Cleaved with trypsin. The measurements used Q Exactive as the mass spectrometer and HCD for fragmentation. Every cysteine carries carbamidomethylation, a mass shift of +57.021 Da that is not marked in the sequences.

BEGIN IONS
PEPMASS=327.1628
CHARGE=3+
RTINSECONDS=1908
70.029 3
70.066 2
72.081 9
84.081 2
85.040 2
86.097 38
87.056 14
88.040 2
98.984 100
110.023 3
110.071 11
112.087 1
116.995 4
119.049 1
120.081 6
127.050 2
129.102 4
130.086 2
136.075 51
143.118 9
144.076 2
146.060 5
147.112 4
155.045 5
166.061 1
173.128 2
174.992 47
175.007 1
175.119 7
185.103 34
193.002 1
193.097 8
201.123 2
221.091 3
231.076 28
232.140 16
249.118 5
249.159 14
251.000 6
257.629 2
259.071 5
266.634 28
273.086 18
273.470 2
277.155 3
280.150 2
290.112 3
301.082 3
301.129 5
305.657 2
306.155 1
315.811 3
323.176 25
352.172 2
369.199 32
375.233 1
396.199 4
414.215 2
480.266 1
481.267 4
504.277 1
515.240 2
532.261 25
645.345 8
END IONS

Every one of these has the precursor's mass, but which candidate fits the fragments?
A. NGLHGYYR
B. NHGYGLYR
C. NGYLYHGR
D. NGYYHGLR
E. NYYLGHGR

C, that is, NGYLYHGR. Number of matched b and y ions: 1 for A, 1 for B, 8 for C, 3 for D and 4 for E.

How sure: 99%
Identified fragments: L/I immonium 86.097 | a(1) 87.056 | H immonium 110.071 | R-NH3 immonium 112.087 | Y immonium 136.075 | a(2) 144.076 | b(2)-NH3 155.045 | y(1) 175.119 | y(3)^2 185.103 | int. GY-CO 193.097 | int. GY 221.091 | y(2) 232.140 | int. YL-CO 249.159 | y(4)^2 266.634 | int. YL 277.155 | int. YH 301.129 | y(5)^2 323.176 | y(3)-NH3 352.172 | y(3) 369.199 | y(6)-NH3^2 396.199 | int. LYH 414.215 | y(4)-NH3 515.240 | y(4) 532.261 | y(5) 645.345